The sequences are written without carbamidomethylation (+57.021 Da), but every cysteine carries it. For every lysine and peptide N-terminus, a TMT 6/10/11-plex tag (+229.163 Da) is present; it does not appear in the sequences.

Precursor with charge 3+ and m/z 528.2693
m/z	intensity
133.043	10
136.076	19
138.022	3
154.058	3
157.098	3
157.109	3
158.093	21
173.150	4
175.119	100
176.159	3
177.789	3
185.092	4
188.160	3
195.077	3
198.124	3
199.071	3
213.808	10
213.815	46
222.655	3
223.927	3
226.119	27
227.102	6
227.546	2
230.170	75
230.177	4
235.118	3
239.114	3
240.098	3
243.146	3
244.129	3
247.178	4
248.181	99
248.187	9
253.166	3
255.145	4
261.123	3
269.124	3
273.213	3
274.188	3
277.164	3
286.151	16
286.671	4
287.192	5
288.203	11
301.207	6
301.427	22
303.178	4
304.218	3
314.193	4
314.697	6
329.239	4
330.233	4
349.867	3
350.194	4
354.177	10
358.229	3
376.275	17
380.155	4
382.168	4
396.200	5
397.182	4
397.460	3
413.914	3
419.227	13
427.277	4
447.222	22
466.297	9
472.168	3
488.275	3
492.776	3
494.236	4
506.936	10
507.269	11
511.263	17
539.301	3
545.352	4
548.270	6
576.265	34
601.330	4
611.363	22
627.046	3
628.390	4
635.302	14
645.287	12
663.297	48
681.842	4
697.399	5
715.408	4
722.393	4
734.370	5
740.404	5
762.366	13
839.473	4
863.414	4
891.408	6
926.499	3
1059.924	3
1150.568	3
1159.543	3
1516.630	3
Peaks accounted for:
ion	m/z
y1 +R	175.119
y3²⁺ +LR	222.655
y4 +T	545.352
b1 +G	287.192
b2 +C	447.222
b3 +E	576.265
b4 +S	663.297
b5 +V	762.366
b6 +E	891.408
y1-H2O	157.109
y1-NH3	158.093
y2-NH3	314.193
y3-NH3	427.277
y5-CH4SO	628.390
b4-H2O	645.287
a2	419.227
a3	548.270
a4	635.302
a5	734.370
a6	863.414
parent-CH4SO³⁺	506.936
imm(C(cam))	133.043
whole tag	230.170
parent-CH4SO³⁺ iso1	507.269
First choice: GCESVEM(ox)TLRR - 0.99
PTMs: oxidation on M7 | Calculated mass: 1581.7806 Da | Mass error: +3.5 ppm | Backbone bonds with an ion: 9 of 10 | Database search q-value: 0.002 | Observed mass: 1581.786 Da

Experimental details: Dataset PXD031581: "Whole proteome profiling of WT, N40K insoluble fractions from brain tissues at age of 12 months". The biological material was derived from Mus musculus. Experimental condition: run type: fraction series; material: hippocampus; time: 12 months of age; extract: RIPA-insoluble fraction (8 M urea, 2% SDS); tmt mix: wild type and N40K transgenic; fraction: 32. Digestion of the proteins employed trypsin. The fragmentation method was HCD, and the measurements were made on Q Exactive HF.